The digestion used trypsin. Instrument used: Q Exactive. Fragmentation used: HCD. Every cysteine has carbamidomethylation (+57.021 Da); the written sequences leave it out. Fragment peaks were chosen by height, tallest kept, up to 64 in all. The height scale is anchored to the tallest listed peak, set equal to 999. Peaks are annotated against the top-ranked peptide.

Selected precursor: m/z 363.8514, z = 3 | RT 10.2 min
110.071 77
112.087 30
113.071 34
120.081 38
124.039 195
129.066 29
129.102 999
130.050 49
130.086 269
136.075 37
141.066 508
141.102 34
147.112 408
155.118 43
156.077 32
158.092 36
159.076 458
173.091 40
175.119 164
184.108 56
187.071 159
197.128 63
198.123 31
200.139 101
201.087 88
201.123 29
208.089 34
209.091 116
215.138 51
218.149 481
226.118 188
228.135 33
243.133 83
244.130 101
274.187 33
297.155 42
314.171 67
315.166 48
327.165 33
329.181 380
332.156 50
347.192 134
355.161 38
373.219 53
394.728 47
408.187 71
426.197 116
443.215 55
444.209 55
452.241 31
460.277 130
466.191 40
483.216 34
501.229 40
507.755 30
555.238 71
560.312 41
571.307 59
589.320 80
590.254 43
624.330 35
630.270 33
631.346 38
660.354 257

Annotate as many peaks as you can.
| m/z | ion |
|---|---|
| 147.112 | y1 +K |
| 218.149 | y2 +A |
| 347.192 | y3 +E |
| 460.277 | y4 +I |
| 589.320 | y5 +E |
| 660.354 | y6 +A |
| 394.728 | y7++ +K |
| 452.241 | y8++ +D |
| 187.071 | b2 +GE |
| 501.229 | b5 +DKA |
| 630.270 | b6 +E |
| 129.102 | y1-H2O |
| 130.086 | y1-NH3 |
| 200.139 | y2-H2O |
| 201.123 | y2-NH3 |
| 329.181 | y3-H2O |
| 571.307 | y5-H2O |
| 507.755 | y9-H2O++ |
| 483.216 | b5-H2O |
| 159.076 | a2 |
| 173.091 | AE-CO internal |
| 201.087 | AE internal |
| 215.138 | EI-CO internal |
| 243.133 | EI internal |
| 244.130 | DK internal |
| 314.171 | AEI internal |
| 315.166 | DKA internal |
| 443.215 | AEIE internal |
| 444.209 | EDKA internal |

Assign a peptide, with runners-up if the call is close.
GEDKAEIEAK
Reliability: almost certain, 99%